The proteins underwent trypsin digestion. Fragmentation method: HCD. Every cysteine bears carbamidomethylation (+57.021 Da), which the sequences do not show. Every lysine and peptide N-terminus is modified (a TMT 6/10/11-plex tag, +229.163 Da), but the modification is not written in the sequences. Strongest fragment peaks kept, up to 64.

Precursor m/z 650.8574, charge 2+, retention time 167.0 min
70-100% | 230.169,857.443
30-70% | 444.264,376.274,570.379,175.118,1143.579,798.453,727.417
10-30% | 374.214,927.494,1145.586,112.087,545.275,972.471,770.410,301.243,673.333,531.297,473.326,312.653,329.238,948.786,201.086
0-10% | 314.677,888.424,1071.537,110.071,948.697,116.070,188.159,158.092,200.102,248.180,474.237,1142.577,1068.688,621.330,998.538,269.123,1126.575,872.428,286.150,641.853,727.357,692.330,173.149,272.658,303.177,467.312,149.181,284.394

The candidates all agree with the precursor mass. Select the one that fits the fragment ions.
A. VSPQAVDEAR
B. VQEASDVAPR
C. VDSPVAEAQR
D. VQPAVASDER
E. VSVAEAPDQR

Answer: C
b and y ion matches: 4 for A, 4 for B, 13 for C, 4 for D and 6 for E.

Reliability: 0.99
Explained peaks: 175.118 is y1 +R | 303.177 is y2 +Q | 374.214 is y3 +A | 770.410 is y7 | 857.443 is y8 +S | 972.471 is y9 +D | 329.238 is b1 +V | 444.264 is b2 +D | 531.297 is b3 +S | 727.417 is b5 +PV | 798.453 is b6 +A | 927.494 is b7 +E | 998.538 is b8 +A | 158.092 is y1-NH3 | 286.150 is y2-NH3 | 301.243 is a1 | 641.853 is parent-H2O 2+ | 200.102 is int. AQ | 201.086 is int. AE | 112.087 is imm R-NH3 | 230.169 is tag ion